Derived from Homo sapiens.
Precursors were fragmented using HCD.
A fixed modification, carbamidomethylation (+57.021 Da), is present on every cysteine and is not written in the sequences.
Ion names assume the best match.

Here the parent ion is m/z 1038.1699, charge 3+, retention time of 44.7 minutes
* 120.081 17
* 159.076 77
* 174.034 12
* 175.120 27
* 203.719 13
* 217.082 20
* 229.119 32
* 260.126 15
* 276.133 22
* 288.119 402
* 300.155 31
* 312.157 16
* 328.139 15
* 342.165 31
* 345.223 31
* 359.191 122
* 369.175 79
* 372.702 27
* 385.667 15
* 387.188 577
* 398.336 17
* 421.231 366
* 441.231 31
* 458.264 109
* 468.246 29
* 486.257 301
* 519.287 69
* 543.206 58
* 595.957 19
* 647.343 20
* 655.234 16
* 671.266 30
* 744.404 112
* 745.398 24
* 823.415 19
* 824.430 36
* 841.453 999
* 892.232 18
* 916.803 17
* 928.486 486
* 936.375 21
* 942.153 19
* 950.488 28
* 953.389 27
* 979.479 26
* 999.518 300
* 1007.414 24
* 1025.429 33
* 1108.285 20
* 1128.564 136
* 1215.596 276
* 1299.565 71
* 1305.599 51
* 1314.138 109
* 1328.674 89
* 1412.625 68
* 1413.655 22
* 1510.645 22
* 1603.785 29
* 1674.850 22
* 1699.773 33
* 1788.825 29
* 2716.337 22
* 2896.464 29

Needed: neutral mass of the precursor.
3111.488 Da = 3 × (m/z − 1.00728).

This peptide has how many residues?
31 residues long.

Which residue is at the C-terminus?
Residue: arginine (R).

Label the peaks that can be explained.
120.081 Imm-F | 159.076 b2 | 175.120 y1 | 217.082 SE internal | 229.119 EV internal | 260.126 a3 | 276.133 FQ internal | 288.119 b3 | 300.155 AEV internal | 345.223 y3 | 359.191 a4 | 369.175 b4-H2O | 372.702 y7²⁺ | 387.188 b4 | 421.231 y8²⁺ | 458.264 a5 | 468.246 b5-H2O | 486.257 b5 | 519.287 y5 | 543.206 PNSED internal | 647.343 y6 | 671.266 PNSEDQ internal | 744.404 y7 | 824.430 y8-NH3 | 841.453 y8 | 928.486 y9 | 950.488 y19²⁺ | 999.518 y10 | 1128.564 y11 | 1215.596 y12 | 1305.599 y26-NH3²⁺ | 1314.138 y26²⁺ | 1328.674 y13 | 1603.785 y15 | 1674.850 y16

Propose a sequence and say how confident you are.
SAEVVPNSEDQGPGAAFQLSEASPPQSSGLR - firm, 99%

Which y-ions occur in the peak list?
y1, y3, y5, y6, y7, y8, y9, y10, y11, y12, y13, y15, y16, y19 and y26.

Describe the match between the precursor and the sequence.
Theory gives m/z 1038.1654; the error is then +4.3 ppm.

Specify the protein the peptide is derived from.
Mesoderm posterior protein 2 (MESP2, Q0VG99), residues 346 to 376.